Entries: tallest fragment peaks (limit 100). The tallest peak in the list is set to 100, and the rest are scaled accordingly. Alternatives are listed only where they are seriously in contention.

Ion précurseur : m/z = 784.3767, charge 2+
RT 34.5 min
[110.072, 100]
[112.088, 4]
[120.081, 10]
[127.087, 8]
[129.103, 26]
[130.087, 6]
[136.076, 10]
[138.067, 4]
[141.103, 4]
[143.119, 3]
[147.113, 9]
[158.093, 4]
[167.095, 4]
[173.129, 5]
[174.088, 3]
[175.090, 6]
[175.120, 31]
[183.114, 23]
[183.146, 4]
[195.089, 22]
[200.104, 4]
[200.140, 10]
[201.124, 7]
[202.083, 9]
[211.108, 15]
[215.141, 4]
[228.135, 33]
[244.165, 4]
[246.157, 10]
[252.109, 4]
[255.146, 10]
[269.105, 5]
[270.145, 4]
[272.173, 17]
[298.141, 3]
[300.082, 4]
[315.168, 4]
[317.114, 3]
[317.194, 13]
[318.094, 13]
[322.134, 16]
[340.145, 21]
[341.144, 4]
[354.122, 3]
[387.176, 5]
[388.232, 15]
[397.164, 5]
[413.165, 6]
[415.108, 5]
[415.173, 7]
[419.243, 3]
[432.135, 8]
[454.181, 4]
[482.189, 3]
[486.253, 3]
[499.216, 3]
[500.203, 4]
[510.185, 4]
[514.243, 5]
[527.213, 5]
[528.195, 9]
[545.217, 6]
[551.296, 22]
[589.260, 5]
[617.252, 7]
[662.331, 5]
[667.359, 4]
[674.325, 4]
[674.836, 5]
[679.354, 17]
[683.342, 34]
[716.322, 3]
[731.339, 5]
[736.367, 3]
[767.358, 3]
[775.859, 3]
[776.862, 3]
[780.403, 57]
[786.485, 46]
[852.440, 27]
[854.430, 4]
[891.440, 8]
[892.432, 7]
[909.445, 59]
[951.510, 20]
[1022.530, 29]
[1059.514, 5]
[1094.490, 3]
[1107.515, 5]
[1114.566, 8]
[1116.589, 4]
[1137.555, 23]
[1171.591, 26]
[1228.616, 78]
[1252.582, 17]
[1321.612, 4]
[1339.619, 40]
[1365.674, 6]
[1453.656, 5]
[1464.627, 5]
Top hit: AMHGGYVGQTFFPR
Est. probability: 99%
Chemical formula: C72H102N20O18S | Monoisotopic mass: 1566.7402 Da | Precursor error: -0.8 ppm | Explained intensity: 39% | Residues the ladder does not order: A1-M2, T10-F11
What each peak is:
ion	m/z
y1	175.120
y2	272.173
y3	419.243
y5	667.359
y7	852.440
y8	951.510
y9	1114.566
y10	1171.591
y11	1228.616
y12	1365.674
y12 2+	683.342
b3	340.145
b4	397.164
b6	617.252
b7	716.322
b8 2+	387.176
y1-NH3	158.093
y2-NH3	255.146
b3-H2O	322.134
a2	175.090
a6	589.260
internal-HGG	252.109
internal-HGGY	415.173
immonium H	110.072
immonium R-NH3	112.088
immonium F	120.081
immonium Y	136.076
Likely interfering peptide: LNSDDLETQYAAAR (2+), giving b2 228.135, y2 246.157, b3 315.168, y3 317.194, y4 388.232, y5 551.296, y6 679.354, y7 780.403, y8 909.445, y9 1022.530, y10 1137.555, y11 1252.582, y12 1339.619, y13 1453.656

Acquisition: Digestion of the proteins employed trypsin. The fragments were produced by HCD.